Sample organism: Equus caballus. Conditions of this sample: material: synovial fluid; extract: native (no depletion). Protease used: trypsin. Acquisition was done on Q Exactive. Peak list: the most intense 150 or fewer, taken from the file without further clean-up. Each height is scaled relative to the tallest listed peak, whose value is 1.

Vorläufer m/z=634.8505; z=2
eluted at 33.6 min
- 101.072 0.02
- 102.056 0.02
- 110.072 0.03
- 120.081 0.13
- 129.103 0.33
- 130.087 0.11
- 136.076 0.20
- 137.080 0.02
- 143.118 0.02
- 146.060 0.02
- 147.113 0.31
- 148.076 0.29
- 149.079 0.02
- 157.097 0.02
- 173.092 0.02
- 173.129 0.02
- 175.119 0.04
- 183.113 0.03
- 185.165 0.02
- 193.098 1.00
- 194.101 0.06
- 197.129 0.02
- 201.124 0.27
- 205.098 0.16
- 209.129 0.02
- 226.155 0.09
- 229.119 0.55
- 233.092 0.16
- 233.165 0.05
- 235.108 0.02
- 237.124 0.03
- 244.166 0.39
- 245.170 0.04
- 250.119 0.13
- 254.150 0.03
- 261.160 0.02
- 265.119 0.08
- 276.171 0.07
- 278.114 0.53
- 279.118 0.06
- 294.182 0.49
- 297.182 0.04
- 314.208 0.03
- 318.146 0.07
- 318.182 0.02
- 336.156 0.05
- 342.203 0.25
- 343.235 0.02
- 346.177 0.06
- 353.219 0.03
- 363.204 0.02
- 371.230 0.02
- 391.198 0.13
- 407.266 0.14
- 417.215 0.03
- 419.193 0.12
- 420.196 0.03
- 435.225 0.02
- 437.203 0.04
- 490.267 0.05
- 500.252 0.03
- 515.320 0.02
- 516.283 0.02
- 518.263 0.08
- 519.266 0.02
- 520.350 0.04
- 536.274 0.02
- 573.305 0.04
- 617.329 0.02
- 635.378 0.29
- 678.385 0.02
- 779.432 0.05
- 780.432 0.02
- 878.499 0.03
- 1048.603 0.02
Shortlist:
1. (+57.02)-YGLVTYATVPK 0.90
Share of listed intensity explained: 56%
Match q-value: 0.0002
Residues whose order the peaks leave open: A7-T8
Peaks accounted for:
129.103 y1-H2O
130.087 y1-NH3
136.076 Imm-Y
137.080 Imm-Y 13C
147.113 y1
173.092 AT internal
173.129 VT-CO internal
183.113 VT-H2O internal
193.098 a1
194.101 a1 13C
197.129 VP internal
201.124 VT internal
226.155 y2-H2O
235.108 YA internal
237.124 TY-CO internal
244.166 y2
245.170 y2 13C
250.119 a2
265.119 TY internal
278.114 b2
279.118 b2 13C
314.208 LVT internal
318.146 TYA-H2O internal
336.156 TYA internal
343.235 y3
363.204 a3
371.230 GLVT internal
391.198 b3
435.225 VTYA internal
437.203 TYAT internal
490.267 b4
515.320 y5
573.305 b5-H2O
678.385 y6
779.432 y7
780.432 y7 13C
878.499 y8
1048.603 y10